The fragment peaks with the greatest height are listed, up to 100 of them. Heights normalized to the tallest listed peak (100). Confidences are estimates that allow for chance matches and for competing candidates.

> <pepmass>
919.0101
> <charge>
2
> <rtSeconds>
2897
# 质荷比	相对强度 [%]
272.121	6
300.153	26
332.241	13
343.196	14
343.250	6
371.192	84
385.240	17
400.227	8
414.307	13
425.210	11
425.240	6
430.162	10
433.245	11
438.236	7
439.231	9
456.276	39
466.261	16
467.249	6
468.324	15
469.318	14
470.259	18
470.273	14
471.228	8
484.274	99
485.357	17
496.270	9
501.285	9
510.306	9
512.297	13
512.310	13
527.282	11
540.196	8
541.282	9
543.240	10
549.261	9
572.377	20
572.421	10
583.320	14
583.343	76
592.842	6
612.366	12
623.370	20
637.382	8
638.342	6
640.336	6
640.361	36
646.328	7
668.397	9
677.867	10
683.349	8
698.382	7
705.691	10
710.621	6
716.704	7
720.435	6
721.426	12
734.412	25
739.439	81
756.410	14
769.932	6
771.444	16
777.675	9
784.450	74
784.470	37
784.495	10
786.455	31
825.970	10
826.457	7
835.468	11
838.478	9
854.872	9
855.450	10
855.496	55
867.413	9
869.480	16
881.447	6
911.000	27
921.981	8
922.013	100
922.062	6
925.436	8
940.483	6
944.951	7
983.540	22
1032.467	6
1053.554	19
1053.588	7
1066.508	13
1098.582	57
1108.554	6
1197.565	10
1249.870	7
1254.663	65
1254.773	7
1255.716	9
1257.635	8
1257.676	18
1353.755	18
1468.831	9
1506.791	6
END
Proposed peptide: DAIALVGVDQAPDAGLLAK (confident, 99%)
PTMs: none; Calculated monoisotopic mass: 1835.9993 Da; Error: +3.5 ppm; Explained intensity: 46%; Bonds covered: 12 of 18; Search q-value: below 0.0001; Protein: D-3-phosphoglycerate dehydrogenase (CCNA_03322, A0A0H3CCT7); Location: 493-511; Protein's organism: Caulobacter vibrioides
Ion assignments: y6 at 572.377; y8 at 784.450; y9 at 855.496; y10 at 983.540; y11 at 1098.582; y13 at 1254.663; y14 at 1353.755; y17(2+) at 825.970; b3 at 300.153; b4 at 371.192; b5 at 484.274; b6 at 583.343; b7 at 640.361; b8 at 739.439; b11 at 1053.554; b16 at 1506.791; y9-NH3 at 838.478; y11-NH3(2+) at 541.282; b5-H2O at 466.261; b8-H2O at 721.426; a4 at 343.196; a7 at 612.366; GVD internal at 272.121

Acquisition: Origin (species): Caulobacter vibrioides NA1000. Sample details: strain: NA1000; medium: PYE. Proteins were subjected to digestion with trypsin. The experiment used timsTOF Pro as its mass spectrometer.